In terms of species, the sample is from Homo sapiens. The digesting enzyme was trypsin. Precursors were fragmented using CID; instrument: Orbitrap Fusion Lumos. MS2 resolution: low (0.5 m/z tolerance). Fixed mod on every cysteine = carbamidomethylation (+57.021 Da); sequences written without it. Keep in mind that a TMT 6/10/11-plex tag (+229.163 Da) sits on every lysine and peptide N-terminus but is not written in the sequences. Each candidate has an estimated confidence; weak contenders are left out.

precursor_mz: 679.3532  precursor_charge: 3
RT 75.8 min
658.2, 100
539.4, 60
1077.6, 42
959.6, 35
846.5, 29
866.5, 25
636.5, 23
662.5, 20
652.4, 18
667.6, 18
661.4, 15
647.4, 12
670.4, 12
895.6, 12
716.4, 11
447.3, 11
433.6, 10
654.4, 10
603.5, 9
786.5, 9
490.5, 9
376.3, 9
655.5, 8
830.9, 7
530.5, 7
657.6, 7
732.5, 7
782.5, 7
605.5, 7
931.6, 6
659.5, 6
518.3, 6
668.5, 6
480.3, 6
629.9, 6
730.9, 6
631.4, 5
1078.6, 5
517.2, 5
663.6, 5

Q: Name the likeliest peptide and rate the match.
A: M[Oxidation]ILENIPNPDHEVNR
Confidence: very strong

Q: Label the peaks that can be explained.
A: 433.6: y7++ | 480.3: b6++ | 490.5: b2 | 517.2: y4 | 539.4: y9++ | 603.5: b3 | 654.4: y5 | 732.5: b4 | 846.5: b5 | 866.5: y7 | 959.6: b6 | 1077.6: y9 | 1078.6: y9 13C